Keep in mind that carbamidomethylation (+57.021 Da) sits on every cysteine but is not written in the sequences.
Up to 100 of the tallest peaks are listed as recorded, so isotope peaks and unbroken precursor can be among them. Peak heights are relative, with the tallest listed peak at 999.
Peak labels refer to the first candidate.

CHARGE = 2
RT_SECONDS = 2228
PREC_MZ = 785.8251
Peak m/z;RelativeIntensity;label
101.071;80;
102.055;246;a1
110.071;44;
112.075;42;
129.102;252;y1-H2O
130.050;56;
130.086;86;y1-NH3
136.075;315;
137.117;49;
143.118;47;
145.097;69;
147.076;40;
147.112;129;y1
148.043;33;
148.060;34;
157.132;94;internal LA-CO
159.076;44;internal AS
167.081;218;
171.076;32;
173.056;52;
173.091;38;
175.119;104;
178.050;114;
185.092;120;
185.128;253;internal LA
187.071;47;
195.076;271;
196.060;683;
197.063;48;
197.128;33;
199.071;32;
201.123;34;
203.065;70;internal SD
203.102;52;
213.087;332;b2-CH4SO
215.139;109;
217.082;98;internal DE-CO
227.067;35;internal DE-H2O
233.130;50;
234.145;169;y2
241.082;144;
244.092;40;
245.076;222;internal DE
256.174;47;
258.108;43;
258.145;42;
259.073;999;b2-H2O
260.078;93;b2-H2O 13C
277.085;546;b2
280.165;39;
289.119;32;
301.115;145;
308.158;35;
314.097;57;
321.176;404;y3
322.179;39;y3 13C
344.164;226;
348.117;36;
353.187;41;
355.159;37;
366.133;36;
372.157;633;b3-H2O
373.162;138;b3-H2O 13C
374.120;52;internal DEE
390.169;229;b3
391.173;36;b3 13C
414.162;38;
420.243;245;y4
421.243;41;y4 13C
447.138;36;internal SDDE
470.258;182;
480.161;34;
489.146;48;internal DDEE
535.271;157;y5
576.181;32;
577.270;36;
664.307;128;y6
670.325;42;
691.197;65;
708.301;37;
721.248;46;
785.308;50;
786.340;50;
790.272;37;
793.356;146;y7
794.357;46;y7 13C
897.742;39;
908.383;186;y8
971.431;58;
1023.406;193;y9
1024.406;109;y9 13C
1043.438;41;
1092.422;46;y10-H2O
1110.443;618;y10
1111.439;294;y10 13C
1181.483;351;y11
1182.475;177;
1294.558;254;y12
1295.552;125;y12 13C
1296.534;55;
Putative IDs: {"EM(+15.99)LASDDEEDVSSK": 0.99}
Elemental formula: C61H99N15O31S
Monoisotopic mass: 1569.6352 Da
Matched intensity: 63%
Cleavages seen: 12 of 13
From protein: Nexilin (NEXN, Q0ZGT2)
Position in protein: 76-89
Order not shown by the fragments: E1-M2

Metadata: Sample source (organism): Homo sapiens. Sample details: material: breast tumour tissue (FFPE) spiked with super-SILAC mix. Proteins were digested with trypsin. The peptide ions were fragmented by HCD.